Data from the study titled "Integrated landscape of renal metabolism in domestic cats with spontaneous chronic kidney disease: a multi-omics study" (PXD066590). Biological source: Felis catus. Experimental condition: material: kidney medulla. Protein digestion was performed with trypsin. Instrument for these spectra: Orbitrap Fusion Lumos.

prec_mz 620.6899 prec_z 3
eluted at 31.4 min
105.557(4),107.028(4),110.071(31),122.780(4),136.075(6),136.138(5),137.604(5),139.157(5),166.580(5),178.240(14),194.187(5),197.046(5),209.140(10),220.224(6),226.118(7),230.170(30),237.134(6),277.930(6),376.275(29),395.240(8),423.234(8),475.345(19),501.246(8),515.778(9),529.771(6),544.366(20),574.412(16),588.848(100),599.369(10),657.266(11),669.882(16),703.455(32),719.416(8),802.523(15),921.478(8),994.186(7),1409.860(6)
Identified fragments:
m/z 376.275: y1+
m/z 475.345: y2+
m/z 574.412: y3+
m/z 703.455: y4+
m/z 802.523: y5+
m/z 669.882: y11++
m/z 719.416: y12++
m/z 423.234: b4+
m/z 921.478: b10+
m/z 529.771: b11++
m/z 395.240: a4+
m/z 110.071: imm H
m/z 230.170: whole tag
Putative IDs:
1. TALHVAAAEGHVEVVK[TMT6plex] - 99%
Calculated monoisotopic mass: 1859.0468 Da; Matched intensity: 46%; Source protein: glutaminase (GLS, A0ABI7ZHV7); Organism: Felis catus; Measured neutral mass: 1859.048 Da; Order taken from the database: T1-H4, A6-G10